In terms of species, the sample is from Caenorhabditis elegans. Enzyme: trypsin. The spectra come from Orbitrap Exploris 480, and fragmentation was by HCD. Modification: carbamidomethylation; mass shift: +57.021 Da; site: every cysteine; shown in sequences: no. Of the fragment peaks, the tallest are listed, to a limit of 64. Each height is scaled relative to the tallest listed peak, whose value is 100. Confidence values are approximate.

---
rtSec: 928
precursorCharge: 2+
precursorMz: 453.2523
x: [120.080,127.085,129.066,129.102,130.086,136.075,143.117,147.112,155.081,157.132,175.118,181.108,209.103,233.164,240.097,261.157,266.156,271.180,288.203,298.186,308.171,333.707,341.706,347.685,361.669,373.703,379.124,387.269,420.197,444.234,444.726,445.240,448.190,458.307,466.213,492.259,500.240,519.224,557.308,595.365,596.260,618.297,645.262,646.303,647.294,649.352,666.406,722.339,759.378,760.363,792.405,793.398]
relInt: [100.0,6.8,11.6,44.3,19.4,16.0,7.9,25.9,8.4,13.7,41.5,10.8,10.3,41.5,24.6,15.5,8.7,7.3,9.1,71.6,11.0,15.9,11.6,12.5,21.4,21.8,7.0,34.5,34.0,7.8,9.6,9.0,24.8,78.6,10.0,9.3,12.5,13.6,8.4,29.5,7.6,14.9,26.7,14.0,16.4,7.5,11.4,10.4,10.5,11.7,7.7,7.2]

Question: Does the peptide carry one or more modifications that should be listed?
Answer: Yes, it carries cyclisation to pyroglutamate on the N-terminus.

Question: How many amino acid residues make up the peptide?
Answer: 8 residues in total.

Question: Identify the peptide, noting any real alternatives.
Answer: (-17.03)-QQAHAVIR, probability 99%

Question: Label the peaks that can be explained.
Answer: y1 = 175.118; b2 = 240.097; y2 = 288.203; y5 2+ = 298.186; internal HAV = 308.171; y6 2+ = 333.707; y3 = 387.269; a4 = 420.197; b4 = 448.190; y4 = 458.307; b5 = 519.224; y5 = 595.365; b6 = 618.297; y6 = 666.406

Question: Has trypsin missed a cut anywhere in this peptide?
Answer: None.

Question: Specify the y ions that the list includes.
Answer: y1, y2, y3, y4, y5 and y6.